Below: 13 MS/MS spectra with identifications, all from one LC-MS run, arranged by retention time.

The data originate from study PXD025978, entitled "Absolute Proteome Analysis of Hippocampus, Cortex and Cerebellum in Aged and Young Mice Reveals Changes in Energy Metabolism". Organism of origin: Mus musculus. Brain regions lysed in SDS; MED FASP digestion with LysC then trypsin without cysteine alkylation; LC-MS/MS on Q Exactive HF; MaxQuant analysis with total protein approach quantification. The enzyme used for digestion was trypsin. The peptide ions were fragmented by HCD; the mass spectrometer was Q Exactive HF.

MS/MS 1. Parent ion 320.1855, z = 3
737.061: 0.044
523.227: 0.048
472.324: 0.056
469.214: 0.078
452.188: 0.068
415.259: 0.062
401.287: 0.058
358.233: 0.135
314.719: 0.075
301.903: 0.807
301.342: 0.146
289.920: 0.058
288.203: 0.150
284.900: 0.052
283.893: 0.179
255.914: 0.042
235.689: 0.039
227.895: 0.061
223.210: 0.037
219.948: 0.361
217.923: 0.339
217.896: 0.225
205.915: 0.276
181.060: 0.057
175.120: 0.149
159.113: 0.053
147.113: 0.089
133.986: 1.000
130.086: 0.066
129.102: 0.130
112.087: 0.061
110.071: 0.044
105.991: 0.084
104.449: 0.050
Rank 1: ENSRALLR (confidence 90%)
Peak identities: y_1 175.120; y_2 288.203; y_3 401.287; y_4 472.324; y_5^2 314.719; y_6^2 358.233; y_7^2 415.259; b_4-H2O 469.214; immonium R-NH3 112.087

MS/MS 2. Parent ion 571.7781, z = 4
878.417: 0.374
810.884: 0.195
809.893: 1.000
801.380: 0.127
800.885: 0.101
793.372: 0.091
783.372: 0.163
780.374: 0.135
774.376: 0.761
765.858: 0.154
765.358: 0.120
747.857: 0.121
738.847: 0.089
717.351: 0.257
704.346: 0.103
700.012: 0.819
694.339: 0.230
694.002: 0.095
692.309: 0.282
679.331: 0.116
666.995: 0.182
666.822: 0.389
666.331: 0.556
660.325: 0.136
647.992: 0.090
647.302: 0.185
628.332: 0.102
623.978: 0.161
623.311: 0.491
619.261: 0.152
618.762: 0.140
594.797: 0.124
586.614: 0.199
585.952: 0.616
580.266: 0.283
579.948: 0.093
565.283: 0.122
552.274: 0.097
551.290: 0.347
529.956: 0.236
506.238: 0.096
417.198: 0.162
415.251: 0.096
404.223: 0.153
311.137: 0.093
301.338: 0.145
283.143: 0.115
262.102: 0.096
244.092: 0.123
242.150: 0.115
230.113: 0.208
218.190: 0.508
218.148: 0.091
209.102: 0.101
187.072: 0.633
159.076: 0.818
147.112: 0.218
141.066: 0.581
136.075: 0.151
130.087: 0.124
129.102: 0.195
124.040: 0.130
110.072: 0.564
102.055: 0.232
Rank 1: GETGALHANTSGSPSVREEQRT (confidence 90%)
Peak identities: y_3 404.223; y_9^2 551.290; y_10^2 594.797; y_11^2 623.311; y_12^2 666.822; y_13^2 717.351; y_14^2 774.376; y_15^2 809.893; y_16^2 878.417; y_16^3 585.952; y_20^3 700.012; b_2 187.072; b_7 666.331; y_1-H2O 102.055; y_6-NH3 801.380; y_14-H2O^2 765.358; y_14-NH3^2 765.858; y_15-H2O^2 800.885; b_9-H2O^2 417.198; a_2 159.076; internal HA 209.102; internal TGA 230.113; internal GAL 242.150; immonium H 110.072

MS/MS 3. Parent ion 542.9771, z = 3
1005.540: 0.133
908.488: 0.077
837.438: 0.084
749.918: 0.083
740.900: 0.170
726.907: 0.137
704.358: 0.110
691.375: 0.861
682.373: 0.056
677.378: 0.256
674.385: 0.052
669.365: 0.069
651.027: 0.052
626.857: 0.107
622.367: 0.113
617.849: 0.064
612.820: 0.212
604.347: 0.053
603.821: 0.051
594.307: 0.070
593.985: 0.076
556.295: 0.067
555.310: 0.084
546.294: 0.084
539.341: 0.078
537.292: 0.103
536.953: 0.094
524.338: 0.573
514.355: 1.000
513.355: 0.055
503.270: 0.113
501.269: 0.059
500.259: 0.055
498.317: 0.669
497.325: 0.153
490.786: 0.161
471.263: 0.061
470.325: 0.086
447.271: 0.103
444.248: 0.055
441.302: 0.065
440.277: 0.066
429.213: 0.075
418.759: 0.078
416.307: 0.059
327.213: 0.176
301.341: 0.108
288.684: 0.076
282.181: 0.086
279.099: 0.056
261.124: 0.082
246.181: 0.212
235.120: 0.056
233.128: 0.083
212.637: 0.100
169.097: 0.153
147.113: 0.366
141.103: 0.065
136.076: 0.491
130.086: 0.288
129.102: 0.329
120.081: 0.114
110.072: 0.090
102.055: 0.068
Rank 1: SRTTLPERPLTEVK (confidence 90%)
Peak identities: y_1 147.113; y_2 246.181; b_8^2 471.263; b_11^2 626.857; b_12^2 691.375; y_1-H2O 129.102; y_1-NH3 130.086; b_4-NH3 429.213; b_11-H2O^2 617.849; b_12-H2O^2 682.373; immonium E 102.055

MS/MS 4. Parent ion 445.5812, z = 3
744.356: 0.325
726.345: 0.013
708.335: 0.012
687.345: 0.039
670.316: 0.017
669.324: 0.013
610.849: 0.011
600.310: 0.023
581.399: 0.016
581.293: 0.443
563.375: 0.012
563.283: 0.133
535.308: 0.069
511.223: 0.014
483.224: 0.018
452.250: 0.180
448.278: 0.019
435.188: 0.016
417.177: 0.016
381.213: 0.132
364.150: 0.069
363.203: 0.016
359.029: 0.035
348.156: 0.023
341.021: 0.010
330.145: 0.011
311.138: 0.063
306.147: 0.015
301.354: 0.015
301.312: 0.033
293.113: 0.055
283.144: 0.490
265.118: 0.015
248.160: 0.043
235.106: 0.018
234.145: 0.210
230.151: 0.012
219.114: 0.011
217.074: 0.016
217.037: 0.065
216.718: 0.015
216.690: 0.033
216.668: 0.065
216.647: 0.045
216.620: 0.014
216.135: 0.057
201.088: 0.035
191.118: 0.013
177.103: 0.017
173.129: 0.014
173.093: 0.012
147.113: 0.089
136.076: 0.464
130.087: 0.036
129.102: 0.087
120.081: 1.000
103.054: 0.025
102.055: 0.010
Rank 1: NTRIDSISSLTK (confidence 90%)
Peak identities: y_1 147.113; y_2 248.160; y_4 448.278; y_5 535.308; y_11^2 610.849; b_5 600.310; b_6 687.345; y_1-H2O 129.102; y_1-NH3 130.087; y_2-H2O 230.151; b_6-NH3 670.316
Another precursor seems to contribute: FYEAFSK, 2+, precursor 446.22. Ions: y_2 234.145; b_2 311.138; y_3 381.213; y_4 452.250; b_4 511.223; y_5 581.293; y_6 744.356

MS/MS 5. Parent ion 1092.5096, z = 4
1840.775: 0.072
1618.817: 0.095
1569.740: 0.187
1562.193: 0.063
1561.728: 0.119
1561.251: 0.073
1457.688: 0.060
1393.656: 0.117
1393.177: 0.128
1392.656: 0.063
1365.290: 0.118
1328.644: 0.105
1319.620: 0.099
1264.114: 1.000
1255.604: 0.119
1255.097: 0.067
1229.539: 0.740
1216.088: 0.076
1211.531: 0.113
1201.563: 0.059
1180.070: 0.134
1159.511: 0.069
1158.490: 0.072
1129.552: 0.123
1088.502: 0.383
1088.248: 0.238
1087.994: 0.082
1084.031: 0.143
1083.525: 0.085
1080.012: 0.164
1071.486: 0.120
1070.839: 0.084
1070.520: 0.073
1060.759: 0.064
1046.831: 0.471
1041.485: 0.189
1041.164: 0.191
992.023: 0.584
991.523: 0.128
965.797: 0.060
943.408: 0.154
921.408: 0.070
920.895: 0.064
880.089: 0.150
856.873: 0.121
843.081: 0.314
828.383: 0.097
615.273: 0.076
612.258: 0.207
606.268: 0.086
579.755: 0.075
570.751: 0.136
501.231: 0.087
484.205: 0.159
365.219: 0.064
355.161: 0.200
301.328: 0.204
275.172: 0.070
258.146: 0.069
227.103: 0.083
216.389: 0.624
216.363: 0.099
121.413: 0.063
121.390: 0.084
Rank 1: EQRGEEVDQSAPEQEQPATVSHEEEQASTIRTSEGLEQK (confidence 90%)
Peak identities: y_2 275.172; y_19^2 1080.012; y_20^2 1129.552; y_21^2 1180.070; y_23^2 1264.114; y_23^3 843.081; y_25^2 1392.656; y_28^2 1569.740; y_28^3 1046.831; y_29^3 1070.520; b_7 828.383; b_8 943.408; b_9 1071.486; b_10 1158.490; b_10^2 579.755; b_11 1229.539; b_11^2 615.273; b_15^2 856.873; b_16 1840.775; b_16^2 920.895; b_31^3 1159.511; y_2-NH3 258.146; y_23-H2O^2 1255.097; y_23-NH3^2 1255.604; y_24-NH3^2 1319.620; y_28-NH3^2 1561.251; b_10-H2O^2 570.751; b_11-H2O 1211.531; b_11-H2O^2 606.268; prec-H2O^4 1087.994; prec-NH3^4 1088.248; internal PE 227.103; internal PEQ 355.161; internal PEQE 484.205; internal PEQEQ 612.258; prec-NH3^4 M+1 1088.502

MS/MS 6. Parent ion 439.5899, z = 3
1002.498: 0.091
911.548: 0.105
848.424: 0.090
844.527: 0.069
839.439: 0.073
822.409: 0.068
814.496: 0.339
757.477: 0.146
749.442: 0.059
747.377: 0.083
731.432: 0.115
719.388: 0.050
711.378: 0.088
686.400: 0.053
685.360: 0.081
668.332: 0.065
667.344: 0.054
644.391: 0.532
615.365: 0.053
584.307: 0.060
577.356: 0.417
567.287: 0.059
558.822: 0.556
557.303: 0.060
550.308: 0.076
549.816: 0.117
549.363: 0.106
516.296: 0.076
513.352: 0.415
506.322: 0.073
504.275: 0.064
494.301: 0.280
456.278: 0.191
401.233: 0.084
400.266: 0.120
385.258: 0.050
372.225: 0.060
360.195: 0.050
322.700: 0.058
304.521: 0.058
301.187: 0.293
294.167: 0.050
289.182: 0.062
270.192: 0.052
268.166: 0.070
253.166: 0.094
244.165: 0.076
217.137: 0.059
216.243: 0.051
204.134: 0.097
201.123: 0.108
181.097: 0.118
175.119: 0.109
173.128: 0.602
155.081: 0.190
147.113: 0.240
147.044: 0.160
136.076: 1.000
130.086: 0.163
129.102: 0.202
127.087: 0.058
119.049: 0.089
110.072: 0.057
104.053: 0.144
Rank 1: SLEIRTLTVER (confidence 99%)
Peak identities: y_1 175.119; y_4 504.275; y_8^2 494.301; y_9^2 558.822; y_10^2 615.365; b_2 201.123; y_9-H2O^2 549.816; y_9-NH3^2 550.308; a_2 173.128
Another precursor seems to contribute: YQDRLATPGLMIRPK, 4+, precursor 440.50. Ions: y_1 147.113; y_2 244.165; y_3 400.266; y_4 513.352; y_5 644.391; b_6 747.377; y_6 757.477; y_7 814.496; b_7 848.424; y_8 911.548; b_9 1002.498

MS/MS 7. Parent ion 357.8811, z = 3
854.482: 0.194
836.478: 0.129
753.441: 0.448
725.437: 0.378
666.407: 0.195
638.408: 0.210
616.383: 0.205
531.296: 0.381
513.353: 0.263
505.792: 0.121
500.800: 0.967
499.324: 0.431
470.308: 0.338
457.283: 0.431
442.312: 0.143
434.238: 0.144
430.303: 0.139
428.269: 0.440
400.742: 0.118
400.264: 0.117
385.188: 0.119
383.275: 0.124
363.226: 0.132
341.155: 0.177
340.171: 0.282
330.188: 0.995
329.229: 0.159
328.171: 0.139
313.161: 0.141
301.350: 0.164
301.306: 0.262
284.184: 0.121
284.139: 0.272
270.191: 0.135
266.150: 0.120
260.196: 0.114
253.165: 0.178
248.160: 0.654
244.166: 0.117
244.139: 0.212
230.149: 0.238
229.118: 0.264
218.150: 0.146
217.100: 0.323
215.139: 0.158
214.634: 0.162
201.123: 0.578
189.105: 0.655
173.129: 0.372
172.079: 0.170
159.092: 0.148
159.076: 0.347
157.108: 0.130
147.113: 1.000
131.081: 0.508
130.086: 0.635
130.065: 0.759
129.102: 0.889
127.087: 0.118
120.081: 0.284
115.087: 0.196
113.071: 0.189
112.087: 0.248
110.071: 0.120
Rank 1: ASIRIPWTK (confidence 99%)
Peak identities: y_1 147.113; y_2 248.160; y_3 434.238; y_4 531.296; y_4^2 266.150; y_6^2 400.742; y_7^2 457.283; y_8^2 500.800; b_2 159.076; b_4^2 214.634; y_1-H2O 129.102; y_1-NH3 130.086; y_2-H2O 230.149; a_2 131.081; a_3 244.166; internal IRI 383.275; internal PWT 385.188; internal SIRI 470.308; immonium R-NH3 112.087; immonium W 159.092

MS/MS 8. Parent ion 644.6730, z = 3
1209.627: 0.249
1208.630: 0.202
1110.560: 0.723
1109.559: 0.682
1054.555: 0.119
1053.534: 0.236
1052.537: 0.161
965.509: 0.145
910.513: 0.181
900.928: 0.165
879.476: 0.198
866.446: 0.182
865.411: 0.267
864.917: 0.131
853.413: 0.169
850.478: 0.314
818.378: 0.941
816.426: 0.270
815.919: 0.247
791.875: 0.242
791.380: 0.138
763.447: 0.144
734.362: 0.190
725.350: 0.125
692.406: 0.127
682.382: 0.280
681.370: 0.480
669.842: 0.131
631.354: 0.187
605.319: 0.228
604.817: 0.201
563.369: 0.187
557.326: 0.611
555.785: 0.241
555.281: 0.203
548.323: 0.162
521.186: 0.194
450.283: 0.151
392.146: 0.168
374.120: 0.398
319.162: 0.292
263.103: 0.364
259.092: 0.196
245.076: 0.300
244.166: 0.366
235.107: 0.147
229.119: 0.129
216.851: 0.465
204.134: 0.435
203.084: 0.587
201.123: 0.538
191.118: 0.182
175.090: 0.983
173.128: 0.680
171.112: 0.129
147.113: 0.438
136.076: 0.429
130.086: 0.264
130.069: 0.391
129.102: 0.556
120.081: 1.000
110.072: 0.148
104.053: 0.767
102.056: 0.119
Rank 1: SLTPTRSFYPTPGPWPK (confidence 90%)
Peak identities: y_1 147.113; y_2 244.166; y_6 681.370; y_8 879.476; y_14^2 815.919; y_15^2 866.446; b_2 201.123; b_9 1053.534; y_1-H2O 129.102; y_1-NH3 130.086; a_2 173.128; immonium F 120.081; immonium Y 136.076; y_14^2 M+1 816.426
Another precursor seems to contribute: MAFDEEVGSDSAELFRK, 3+, precursor 644.30. Ions: b_2 203.084; y_3 450.283; y_4 563.369; y_5 692.406; y_6 763.447; y_7 850.478; y_8 965.509; y_9 1052.537; y_10 1109.559; y_11 1208.630

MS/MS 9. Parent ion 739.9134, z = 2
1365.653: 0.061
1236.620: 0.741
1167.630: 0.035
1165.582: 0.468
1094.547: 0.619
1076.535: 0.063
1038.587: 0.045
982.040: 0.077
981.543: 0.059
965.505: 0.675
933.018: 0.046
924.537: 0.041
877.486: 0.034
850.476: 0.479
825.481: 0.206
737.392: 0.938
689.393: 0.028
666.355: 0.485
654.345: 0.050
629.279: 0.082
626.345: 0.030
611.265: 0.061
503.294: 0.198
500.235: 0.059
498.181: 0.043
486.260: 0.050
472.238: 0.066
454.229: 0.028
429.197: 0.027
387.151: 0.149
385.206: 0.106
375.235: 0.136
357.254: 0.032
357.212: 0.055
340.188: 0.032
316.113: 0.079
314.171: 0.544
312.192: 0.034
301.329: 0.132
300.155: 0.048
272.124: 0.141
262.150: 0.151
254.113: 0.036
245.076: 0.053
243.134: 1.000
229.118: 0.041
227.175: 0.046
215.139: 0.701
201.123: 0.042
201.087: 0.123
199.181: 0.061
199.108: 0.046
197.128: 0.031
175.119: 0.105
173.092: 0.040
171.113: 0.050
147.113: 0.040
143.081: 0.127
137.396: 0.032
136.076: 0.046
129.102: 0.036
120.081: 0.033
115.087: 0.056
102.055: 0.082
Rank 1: TPLENVPGNLSPIK (confidence 90%)
Peak identities: y_1 147.113; y_3 357.254; y_8 825.481; y_9 924.537; y_10 1038.587; y_11 1167.630; y_13^2 689.393; b_2 199.108; b_3 312.192; b_6 654.345; y_1-H2O 129.102; a_2 171.113; immonium E 102.055
Another precursor seems to contribute: LEAAEDIAYQLSR, 2+, precursor 739.88. Ions: y_1 175.119; b_2 243.134; y_2 262.150; b_3 314.171; y_3 375.235; b_4 385.206; y_4 503.294; b_6 629.279; y_5 666.355; y_6 737.392; y_7 850.476; y_8 965.505; y_9 1094.547; y_10 1165.582; y_11 1236.620

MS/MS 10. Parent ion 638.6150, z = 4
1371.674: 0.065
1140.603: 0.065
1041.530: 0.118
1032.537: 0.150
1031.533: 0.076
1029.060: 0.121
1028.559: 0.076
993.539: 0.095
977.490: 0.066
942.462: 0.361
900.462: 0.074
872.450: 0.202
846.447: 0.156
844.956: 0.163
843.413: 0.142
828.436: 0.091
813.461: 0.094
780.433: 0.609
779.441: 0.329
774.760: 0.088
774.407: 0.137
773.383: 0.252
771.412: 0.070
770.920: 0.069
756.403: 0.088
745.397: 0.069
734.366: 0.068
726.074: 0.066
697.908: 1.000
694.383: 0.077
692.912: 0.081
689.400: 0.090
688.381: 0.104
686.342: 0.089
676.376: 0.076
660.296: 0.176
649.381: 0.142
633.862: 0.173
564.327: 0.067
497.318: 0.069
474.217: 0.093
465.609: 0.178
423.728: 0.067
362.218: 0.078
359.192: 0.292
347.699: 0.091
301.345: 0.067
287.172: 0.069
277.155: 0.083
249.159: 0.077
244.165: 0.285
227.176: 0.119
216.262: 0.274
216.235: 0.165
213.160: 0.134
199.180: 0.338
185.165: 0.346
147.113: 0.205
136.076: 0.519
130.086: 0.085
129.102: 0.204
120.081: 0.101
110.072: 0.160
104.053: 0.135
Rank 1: LVYILNRDAAARLTISSPLEAHK (confidence 90%)
Peak identities: y_1 147.113; y_6 694.383; y_6^2 347.699; y_12^2 676.376; y_19^3 688.381; y_20^3 726.074; y_21^3 780.433; y_22^3 813.461; b_2 213.160; y_1-H2O 129.102; y_1-NH3 130.086; a_2 185.165; internal ILNR 497.318; immonium H 110.072; immonium Y 136.076

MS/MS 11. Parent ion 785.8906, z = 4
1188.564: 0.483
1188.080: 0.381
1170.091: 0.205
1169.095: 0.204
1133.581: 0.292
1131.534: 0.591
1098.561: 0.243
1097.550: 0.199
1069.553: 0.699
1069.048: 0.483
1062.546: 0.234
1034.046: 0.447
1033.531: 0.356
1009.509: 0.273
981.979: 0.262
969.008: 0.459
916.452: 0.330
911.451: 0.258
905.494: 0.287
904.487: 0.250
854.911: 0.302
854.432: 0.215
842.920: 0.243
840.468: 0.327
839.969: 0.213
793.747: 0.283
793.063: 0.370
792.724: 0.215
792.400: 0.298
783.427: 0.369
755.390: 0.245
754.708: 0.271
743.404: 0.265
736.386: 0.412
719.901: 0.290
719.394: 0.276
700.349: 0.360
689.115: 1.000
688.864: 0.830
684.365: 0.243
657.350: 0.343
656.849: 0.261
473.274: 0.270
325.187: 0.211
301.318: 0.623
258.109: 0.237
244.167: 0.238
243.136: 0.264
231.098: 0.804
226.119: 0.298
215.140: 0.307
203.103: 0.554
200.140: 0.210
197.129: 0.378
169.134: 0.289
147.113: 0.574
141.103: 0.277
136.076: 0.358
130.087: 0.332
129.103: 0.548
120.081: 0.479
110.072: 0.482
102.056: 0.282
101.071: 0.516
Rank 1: TELEETTAEAEEEIQALTAHRDEIQRK (confidence 90%)
Peak identities: y_1 147.113; y_12^2 719.394; y_13^2 783.427; y_14^2 839.969; y_15^2 904.487; y_16^2 969.008; y_17^2 1033.531; y_18^2 1069.048; y_19^2 1133.581; y_20^2 1169.095; b_2 231.098; y_1-H2O 129.103; y_1-NH3 130.087; a_2 203.103; immonium Q 101.071; immonium E 102.056; immonium H 110.072; y_12^2 M+1 719.901; y_14^2 M+1 840.468; y_18^2 M+1 1069.553

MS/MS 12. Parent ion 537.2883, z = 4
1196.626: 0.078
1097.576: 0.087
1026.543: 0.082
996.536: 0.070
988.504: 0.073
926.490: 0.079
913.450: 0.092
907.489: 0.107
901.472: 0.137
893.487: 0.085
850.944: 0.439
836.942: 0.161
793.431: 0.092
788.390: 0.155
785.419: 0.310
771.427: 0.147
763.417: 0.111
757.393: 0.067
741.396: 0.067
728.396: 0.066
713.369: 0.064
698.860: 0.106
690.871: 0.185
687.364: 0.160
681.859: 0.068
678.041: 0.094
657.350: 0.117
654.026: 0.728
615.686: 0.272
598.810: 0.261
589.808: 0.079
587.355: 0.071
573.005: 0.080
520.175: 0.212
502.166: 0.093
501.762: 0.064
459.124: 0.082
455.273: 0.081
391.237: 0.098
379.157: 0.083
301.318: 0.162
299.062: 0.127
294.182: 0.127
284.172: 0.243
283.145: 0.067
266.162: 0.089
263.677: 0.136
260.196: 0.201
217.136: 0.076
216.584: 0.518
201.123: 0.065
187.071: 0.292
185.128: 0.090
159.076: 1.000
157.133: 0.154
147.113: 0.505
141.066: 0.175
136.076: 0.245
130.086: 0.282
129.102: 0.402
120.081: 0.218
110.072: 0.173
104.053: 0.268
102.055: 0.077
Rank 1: DADEAVRIAREIGYPVMIK (confidence 90%)
Peak identities: y_1 147.113; y_2 260.196; y_3 391.237; y_5 587.355; y_5^2 294.182; y_16^3 615.686; y_17^3 654.026; b_2 187.071; b_10 1097.576; b_13^2 698.860; y_1-H2O 129.102; y_1-NH3 130.086; a_2 159.076; immonium E 102.055; immonium M 104.053; immonium Y 136.076
Another precursor seems to contribute: VQRAVCMLSNTTAIAEAWARLDHK, 5+, precursor 537.68. Ions: y_2 284.172; b_4 455.273; b_6 657.350; b_7 788.390; b_8 901.472; b_9 988.504; y_8 996.536

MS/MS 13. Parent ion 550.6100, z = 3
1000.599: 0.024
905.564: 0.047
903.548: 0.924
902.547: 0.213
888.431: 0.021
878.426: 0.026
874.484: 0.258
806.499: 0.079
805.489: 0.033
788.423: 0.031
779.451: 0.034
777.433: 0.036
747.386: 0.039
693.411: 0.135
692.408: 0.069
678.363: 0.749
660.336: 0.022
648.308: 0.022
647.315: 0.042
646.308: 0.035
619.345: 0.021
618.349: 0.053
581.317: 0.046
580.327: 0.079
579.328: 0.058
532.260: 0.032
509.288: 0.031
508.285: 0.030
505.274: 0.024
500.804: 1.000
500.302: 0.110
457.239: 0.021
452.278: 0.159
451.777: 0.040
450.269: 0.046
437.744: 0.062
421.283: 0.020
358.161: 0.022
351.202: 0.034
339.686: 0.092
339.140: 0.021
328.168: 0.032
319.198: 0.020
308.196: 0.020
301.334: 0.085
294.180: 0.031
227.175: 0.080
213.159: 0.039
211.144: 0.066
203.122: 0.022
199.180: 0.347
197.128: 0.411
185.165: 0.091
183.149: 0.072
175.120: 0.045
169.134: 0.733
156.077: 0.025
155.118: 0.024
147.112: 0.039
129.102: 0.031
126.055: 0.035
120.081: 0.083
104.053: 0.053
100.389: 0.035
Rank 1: VMLDELAMETLQEK (confidence 90%)
Peak identities: y_1 147.112; y_5 618.349; y_6 747.386; y_7 878.426; y_1-H2O 129.102; a_2 203.122; immonium M 104.053
Another precursor seems to contribute: VPPLIASFVR, 2+, precursor 549.84. Ions: y_1 175.120; b_2 197.128; b_3 294.180; y_4 508.285; y_5 579.328; y_6 692.408; y_7 805.489; y_8 902.547